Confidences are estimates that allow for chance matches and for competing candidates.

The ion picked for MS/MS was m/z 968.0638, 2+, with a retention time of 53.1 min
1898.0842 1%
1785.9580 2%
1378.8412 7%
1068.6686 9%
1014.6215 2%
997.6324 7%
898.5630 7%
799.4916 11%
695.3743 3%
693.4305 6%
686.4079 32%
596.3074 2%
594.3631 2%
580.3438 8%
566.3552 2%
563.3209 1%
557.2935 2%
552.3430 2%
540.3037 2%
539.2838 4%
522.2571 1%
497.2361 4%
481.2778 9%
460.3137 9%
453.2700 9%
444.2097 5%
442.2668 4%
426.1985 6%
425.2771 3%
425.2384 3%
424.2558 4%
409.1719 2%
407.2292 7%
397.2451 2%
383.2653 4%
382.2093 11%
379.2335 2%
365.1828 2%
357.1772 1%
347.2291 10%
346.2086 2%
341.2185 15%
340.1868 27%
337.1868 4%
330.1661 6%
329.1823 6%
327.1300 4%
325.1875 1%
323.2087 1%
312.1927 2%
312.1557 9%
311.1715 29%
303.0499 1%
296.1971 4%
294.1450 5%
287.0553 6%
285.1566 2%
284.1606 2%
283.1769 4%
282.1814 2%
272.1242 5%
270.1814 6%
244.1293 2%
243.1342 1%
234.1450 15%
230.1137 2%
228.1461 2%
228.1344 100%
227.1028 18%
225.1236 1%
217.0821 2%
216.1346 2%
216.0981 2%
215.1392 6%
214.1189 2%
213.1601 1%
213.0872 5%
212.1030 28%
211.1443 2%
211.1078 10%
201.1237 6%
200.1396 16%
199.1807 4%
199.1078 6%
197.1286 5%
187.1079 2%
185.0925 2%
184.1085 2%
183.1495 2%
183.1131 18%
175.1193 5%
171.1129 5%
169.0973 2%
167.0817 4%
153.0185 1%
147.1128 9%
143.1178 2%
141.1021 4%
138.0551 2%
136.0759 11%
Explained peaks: internal VA-CO at 143.1178 | y(1) at 147.1128 | internal VA at 171.1129 | internal IS-H2O at 183.1131 | internal LP-CO at 183.1495 | internal PN-CO at 184.1085 | internal DP-CO at 185.0925 | internal LT-H2O at 197.1286 | internal PE-CO at 199.1078 | a(2) at 200.1396 | internal IS at 201.1237 | b(2)-NH3 at 211.1078 | internal LP at 211.1443 | internal PN at 212.1030 | internal DP at 213.0872 | internal VL at 213.1601 | internal NV at 214.1189 | internal LT at 215.1392 | y(2)-H2O at 216.1346 | internal TD at 217.0821 | internal EI-H2O at 225.1236 | internal PE at 227.1028 | b(2) at 228.1344 | y(2) at 234.1450 | internal EI at 243.1342 | internal VAV at 270.1814 | internal NVA at 285.1566 | internal PNV at 311.1715 | internal LTD-H2O at 312.1557 | b(3)-H2O at 323.2087 | internal DPN at 327.1300 | internal NLT at 329.1823 | internal LTD at 330.1661 | internal LPE at 340.1868 | b(3) at 341.2185 | y(3) at 347.2291 | internal PNVA at 382.2093 | internal AVVL at 383.2653 | b(4)-H2O at 424.2558 | b(4)-NH3 at 425.2384 | internal DPNV at 426.1985 | b(4) at 442.2668 | internal NLTD at 444.2097 | internal LPEI at 453.2700 | y(4) at 460.3137 | internal PNVAV at 481.2778 | b(5)-H2O at 539.2838 | internal PEIIS at 540.3037 | b(5) at 557.2935 | internal PNVAVV at 580.3438 | y(6) at 686.4079 | y(7) at 799.4916 | y(8) at 898.5630 | y(9) at 997.6324 | y(10) at 1068.6686 | y(13) at 1378.8412
Proposed sequence: LNLTDPNVAVVLPEIISK
Confidence: 99%
Modifications: none
Calculated monoisotopic mass: 1934.1088 Da
Protein's organism: Vibrio anguillarum
Precursor neutral mass: 1934.113 Da

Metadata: Sample: Vibrio anguillarum. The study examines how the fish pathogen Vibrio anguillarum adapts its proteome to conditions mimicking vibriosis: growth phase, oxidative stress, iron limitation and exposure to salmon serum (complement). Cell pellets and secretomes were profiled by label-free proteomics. The digest was prepared with trypsin. MS/MS on Q Exactive, fragmentation by HCD.